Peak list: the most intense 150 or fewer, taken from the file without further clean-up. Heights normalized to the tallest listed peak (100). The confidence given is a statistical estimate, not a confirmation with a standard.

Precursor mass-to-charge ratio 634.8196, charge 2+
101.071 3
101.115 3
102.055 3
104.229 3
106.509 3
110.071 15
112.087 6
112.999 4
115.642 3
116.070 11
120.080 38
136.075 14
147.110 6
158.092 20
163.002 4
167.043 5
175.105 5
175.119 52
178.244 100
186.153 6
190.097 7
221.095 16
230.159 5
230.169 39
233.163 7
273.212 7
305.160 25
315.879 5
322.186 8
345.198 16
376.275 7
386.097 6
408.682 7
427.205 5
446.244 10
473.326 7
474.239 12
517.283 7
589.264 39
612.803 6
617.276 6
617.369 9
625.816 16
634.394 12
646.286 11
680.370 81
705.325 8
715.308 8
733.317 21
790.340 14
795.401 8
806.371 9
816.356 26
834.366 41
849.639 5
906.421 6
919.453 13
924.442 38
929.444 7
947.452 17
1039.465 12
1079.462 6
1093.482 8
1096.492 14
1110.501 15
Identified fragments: y1 +R 175.119; y2 +F 322.186; y6 680.370; y7 +D 795.401; y8 +E 924.442; b1 +[TMT6plex]-D 345.198; b2 +E 474.239; b3 +D 589.264; b4 +G 646.286; b5 +S 733.317; b6 +T 834.366; b7 +L 947.452; y1-NH3 158.092; y2-NH3 305.160; y8-H2O 906.421; b5-H2O 715.308; b6-H2O 816.356; b7-H2O 929.444; a2 446.244; a5 705.325; a6 806.371; a7 919.453; precursor-H2O++ 625.816; imm E 102.055; imm R-NH3 112.087; imm F 120.080; intact tag 230.169
Sequence: [TMT6plex]-DEDGSTLFR (0.99)
Modifications: a TMT 6/10/11-plex tag on the N-terminus
Chemical formula: C51[13C]4H86N13[15N]O20
Mass error: -0.1 ppm
Intensity explained: 60%
Cleavages seen: 8 of 8
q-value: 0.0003
Source protein: 182 kDa tankyrase-1-binding protein (TNKS1BP1, Q9C0C2)
Organism: Homo sapiens
Neutral mass: 1267.625 Da

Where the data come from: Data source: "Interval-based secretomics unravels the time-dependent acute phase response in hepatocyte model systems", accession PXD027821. The biological material was derived from Homo sapiens. Sample conditions: material: secretome (cell culture supernatant). The digesting enzyme was trypsin. Instrument for these spectra: Q Exactive.